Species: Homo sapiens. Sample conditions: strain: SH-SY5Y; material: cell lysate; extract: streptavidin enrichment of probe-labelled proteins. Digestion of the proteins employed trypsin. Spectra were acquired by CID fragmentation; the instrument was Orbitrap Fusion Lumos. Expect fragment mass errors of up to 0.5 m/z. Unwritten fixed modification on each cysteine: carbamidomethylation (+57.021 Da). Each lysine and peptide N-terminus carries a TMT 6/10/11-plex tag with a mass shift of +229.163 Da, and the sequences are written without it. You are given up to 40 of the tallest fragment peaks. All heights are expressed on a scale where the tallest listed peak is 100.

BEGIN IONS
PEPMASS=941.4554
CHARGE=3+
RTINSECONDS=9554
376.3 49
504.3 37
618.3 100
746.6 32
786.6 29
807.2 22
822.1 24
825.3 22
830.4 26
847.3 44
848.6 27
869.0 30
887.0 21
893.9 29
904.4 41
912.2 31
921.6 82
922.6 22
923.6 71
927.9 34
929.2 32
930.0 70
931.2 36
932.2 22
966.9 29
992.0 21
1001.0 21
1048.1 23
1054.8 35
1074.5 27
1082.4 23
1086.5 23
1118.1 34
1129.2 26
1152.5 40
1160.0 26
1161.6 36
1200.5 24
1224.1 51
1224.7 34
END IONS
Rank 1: no reliable match